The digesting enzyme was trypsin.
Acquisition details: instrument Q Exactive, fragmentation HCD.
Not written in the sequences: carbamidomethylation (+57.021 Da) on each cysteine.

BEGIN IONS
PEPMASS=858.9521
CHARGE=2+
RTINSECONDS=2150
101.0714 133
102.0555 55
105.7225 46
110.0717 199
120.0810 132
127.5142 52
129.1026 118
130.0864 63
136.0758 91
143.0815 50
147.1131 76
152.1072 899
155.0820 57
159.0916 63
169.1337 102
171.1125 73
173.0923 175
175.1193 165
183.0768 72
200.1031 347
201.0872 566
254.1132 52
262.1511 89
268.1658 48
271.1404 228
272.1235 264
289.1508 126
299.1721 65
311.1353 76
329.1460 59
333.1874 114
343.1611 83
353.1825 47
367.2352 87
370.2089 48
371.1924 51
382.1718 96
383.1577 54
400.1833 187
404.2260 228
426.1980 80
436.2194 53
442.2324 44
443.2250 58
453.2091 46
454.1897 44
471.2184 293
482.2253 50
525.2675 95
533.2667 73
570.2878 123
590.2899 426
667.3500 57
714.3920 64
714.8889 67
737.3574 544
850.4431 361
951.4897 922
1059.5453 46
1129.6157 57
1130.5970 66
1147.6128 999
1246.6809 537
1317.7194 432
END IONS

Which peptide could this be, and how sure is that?
AEAQAVK[Crotonyl]TIFGEAASR (0.99)

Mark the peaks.
101.0714  immonium Q
102.0555  immonium E
120.0810  immonium F
143.0815  internal-AA
171.1125  internal-AV
173.0923  a2
175.1193  y1
183.0768  b2-H2O
200.1031  internal-AQ
201.0872  b2
254.1132  b3-H2O
262.1511  y2
271.1404  internal-AQA
272.1235  b3
299.1721  internal-QAV
311.1353  internal-EAQ-H2O
329.1460  internal-EAQ
333.1874  y3
367.2352  internal-AVK[Crotonyl]
370.2089  internal-AQAV
382.1718  b4-H2O
383.1577  b4-NH3
400.1833  b4
404.2260  y4
443.2250  a5
453.2091  b5-H2O
454.1897  b5-NH3
471.2184  b5
533.2667  y5
570.2878  b6
590.2899  y6
714.3920  y13-H2O^2
714.8889  y13-H2O^2 13C
737.3574  y7
850.4431  y8
951.4897  y9
1147.6128  y10
1246.6809  y11
1317.7194  y12